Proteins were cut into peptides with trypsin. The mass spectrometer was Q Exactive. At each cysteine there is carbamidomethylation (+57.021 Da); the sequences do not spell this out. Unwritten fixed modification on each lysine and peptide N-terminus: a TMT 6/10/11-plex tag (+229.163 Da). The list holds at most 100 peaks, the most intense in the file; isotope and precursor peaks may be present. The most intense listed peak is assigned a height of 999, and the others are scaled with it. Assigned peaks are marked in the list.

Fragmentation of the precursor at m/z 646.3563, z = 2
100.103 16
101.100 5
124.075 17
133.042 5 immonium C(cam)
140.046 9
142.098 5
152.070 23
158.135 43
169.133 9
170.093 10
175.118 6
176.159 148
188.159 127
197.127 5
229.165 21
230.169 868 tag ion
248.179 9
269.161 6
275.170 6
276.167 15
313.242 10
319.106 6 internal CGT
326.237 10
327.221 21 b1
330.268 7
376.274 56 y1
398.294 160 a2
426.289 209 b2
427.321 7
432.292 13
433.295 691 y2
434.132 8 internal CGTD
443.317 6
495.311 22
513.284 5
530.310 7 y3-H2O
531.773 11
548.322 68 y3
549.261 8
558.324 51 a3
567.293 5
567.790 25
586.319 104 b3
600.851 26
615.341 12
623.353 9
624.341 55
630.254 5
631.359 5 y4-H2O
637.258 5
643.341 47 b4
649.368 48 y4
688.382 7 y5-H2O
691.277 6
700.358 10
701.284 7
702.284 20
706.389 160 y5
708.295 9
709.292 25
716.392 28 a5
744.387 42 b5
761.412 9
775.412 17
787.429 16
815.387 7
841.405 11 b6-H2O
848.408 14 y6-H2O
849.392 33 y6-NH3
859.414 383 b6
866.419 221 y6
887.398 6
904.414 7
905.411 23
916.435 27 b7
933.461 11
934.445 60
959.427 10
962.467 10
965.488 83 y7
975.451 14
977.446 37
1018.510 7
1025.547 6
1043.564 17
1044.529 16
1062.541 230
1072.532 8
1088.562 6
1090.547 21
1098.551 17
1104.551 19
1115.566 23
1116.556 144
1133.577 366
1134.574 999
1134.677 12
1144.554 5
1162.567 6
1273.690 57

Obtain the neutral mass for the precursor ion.
1290.698 Da, from (m/z − 1.00728) × 2.

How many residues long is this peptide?
Residue count: 8.

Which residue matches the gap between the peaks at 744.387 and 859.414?
Gap: 115.027 | Match: aspartate (D) | Residue mass: 115.027

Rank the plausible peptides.
PVCGTDGK [confident]